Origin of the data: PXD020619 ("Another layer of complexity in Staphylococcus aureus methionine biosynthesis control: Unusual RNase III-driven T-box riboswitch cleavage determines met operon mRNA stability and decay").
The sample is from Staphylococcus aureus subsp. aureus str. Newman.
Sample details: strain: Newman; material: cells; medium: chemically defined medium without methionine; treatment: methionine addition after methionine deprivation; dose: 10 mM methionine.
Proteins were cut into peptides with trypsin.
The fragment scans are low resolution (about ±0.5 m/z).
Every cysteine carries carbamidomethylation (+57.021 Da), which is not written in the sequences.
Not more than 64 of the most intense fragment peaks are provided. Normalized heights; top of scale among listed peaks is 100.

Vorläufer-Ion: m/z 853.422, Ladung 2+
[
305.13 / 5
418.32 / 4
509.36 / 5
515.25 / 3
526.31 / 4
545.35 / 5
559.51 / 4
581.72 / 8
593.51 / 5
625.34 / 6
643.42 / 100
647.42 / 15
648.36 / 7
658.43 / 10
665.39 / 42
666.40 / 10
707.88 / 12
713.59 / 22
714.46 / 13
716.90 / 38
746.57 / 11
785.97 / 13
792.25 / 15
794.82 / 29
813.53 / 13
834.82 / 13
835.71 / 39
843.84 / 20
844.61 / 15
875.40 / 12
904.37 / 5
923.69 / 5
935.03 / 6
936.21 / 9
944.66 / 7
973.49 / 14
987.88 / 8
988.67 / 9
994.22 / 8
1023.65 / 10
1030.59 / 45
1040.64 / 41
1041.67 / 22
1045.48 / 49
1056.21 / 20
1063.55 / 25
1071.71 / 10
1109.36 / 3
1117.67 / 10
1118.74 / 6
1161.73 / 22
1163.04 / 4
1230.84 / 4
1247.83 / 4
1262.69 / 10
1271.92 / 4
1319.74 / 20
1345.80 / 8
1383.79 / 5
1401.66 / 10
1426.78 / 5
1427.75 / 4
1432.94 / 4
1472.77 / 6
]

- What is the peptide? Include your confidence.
  * SWLGTMGCGLPGAIASK, very strong, 99%

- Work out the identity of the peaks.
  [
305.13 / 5 y3
418.32 / 4 y4
509.36 / 5 ?
515.25 / 3 ?
526.31 / 4 ?
545.35 / 5 b5
559.51 / 4 ?
581.72 / 8 ?
593.51 / 5 ?
625.34 / 6 y7-18
643.42 / 100 y7
647.42 / 15 ?
648.36 / 7 ?
658.43 / 10 b6-18
665.39 / 42 ?
666.40 / 10 ?
707.88 / 12 y15-18(2+)
713.59 / 22 ?
714.46 / 13 ?
716.90 / 38 y15(2+)
746.57 / 11 ?
785.97 / 13 ?
792.25 / 15 ?
794.82 / 29 ?
813.53 / 13 y9
834.82 / 13 ?
835.71 / 39 ?
843.84 / 20 ?
844.61 / 15 ?
875.40 / 12 b8-18
904.37 / 5 ?
923.69 / 5 ?
935.03 / 6 ?
936.21 / 9 ?
944.66 / 7 ?
973.49 / 14 y10
987.88 / 8 ?
988.67 / 9 ?
994.22 / 8 ?
1023.65 / 10 ?
1030.59 / 45 y11
1040.64 / 41 ?
1041.67 / 22 ?
1045.48 / 49 b10-18
1056.21 / 20 ?
1063.55 / 25 b10
1071.71 / 10 ?
1109.36 / 3 ?
1117.67 / 10 ?
1118.74 / 6 ?
1161.73 / 22 y12
1163.04 / 4 ?
1230.84 / 4 ?
1247.83 / 4 ?
1262.69 / 10 y13
1271.92 / 4 ?
1319.74 / 20 y14
1345.80 / 8 ?
1383.79 / 5 b14-18
1401.66 / 10 b14
1426.78 / 5 ?
1427.75 / 4 ?
1432.94 / 4 ?
1472.77 / 6 b15
]

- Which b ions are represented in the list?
  b5, b10, b14 and b15.

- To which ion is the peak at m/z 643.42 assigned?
  m/z 643.42: y7, the last 7 residues (PGAIASK), charge 1+.